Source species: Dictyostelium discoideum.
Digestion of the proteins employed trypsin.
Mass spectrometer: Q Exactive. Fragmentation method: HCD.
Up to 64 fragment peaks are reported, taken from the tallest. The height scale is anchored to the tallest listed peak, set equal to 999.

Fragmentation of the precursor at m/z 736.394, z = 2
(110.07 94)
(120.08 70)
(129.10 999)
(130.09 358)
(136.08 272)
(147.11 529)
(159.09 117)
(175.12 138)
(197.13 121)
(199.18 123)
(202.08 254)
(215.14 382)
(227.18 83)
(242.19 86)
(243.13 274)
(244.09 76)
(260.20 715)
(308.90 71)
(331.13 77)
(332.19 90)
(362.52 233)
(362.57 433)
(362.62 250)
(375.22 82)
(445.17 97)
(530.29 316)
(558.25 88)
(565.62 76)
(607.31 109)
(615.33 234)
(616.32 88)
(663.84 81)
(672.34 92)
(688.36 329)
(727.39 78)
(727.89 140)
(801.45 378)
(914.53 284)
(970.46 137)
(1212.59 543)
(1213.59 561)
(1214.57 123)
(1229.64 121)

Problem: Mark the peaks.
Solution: y(1)-H2O (129.10) | y(1) (147.11) | y(9) (801.45) | y(1)-NH3 (130.09) | y(8) (688.36) | y(6) (530.29) | y(10) (914.53) | b(2) (202.08) | parent-NH3(2+) (727.89) | b(4) (445.17) | y(4) (332.19) | b(5) (558.25) | parent-H2O(2+) (727.39) | b(3) (331.13)

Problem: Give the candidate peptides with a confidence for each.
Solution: SNENILISAPTGAGK, 0.99

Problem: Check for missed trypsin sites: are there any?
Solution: No.

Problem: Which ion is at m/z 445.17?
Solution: m/z 445.17: b(4), the first 4 residues (SNEN), charge 1+.